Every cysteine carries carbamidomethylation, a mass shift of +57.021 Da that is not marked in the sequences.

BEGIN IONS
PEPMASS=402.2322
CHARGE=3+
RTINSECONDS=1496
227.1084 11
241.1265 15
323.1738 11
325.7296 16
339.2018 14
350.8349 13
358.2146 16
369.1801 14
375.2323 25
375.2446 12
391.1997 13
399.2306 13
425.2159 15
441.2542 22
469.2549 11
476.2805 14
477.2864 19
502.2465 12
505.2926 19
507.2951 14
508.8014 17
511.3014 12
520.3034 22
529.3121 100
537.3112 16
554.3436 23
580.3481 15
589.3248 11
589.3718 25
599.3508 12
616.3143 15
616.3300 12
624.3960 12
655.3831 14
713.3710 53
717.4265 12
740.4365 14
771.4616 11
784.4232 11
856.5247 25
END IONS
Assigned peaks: y3 (375.2323); y4 (476.2805); y5 (589.3718); y6 (717.4265); y9++ (529.3121); b5 (616.3143); y3-NH3 (358.2146); y7-NH3++ (399.2306); y8-NH3++ (477.2864); y9-H2O++ (520.3034); PQL internal (339.2018)
Possible sequences:
* FSRPQLTTVR | 0.99
Chemical formula: C53H89N17O15
Monoisotopic mass: 1203.6724 Da
Intensity explained: 38%
Bond coverage: 5 of 9
Order not shown by the fragments: S2-P4, T8-R10

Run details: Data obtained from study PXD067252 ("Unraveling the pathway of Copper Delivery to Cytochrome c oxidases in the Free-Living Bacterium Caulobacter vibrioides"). Taxon: Caulobacter vibrioides NA1000. Recorded for this sample: strain: NA1000; material: whole cells. Peptides were produced with trypsin as the protease. For these measurements the instrument was timsTOF Pro.